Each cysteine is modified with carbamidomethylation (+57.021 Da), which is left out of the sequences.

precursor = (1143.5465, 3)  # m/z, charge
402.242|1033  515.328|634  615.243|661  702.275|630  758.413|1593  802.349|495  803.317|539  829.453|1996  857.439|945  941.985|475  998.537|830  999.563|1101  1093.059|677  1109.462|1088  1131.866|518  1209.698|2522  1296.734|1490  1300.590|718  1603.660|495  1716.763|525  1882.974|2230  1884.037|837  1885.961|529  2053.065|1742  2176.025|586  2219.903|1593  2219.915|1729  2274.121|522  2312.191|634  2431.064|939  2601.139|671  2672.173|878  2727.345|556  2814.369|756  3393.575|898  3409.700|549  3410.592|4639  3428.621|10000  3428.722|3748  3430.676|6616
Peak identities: 402.242 (y3 +NLR); 515.328 (y4 +L); 758.413 (y6 +DQ); 829.453 (y7 +A); 999.563 (y9 +GL); 1209.698 (y11 +PL); 1296.734 (y12 +S); 1882.974 (y17); 941.985 (y17^2+); 998.537 (y18^2+ +L); 2053.065 (y19 +G); 2312.191 (y21 +QM); 2727.345 (y25); 2814.369 (y26 +S); 615.243 (b6); 702.275 (b7 +S); 803.317 (b8 +T); 1603.660 (b16); 1716.763 (b17 +L); 2219.915 (b21); 3428.621 (parent)
Candidates:
1. NNDGDVSTGEQQMGLGLDWDSPLGLADQLNLR: 0.99
PTMs: none
Chemical formula: C143H226N42O54S
Calculated mass: 3427.5950 Da
Precursor error: +6.6 ppm
Intensity explained: 54%
Bonds covered: 16 of 31
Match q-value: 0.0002
Neutral mass: 3427.618 Da
Residues the ladder does not order: N1-V6, G9-Q11, Q12-M13, D18-D20, P22-L23, G24-L25, D27-Q28, N30-R32

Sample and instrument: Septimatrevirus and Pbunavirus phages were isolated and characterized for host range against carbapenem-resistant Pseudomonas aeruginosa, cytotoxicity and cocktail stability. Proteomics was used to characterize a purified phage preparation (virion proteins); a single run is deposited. Proteins were subjected to digestion with trypsin. Tandem mass spectra were obtained on timsTOF HT.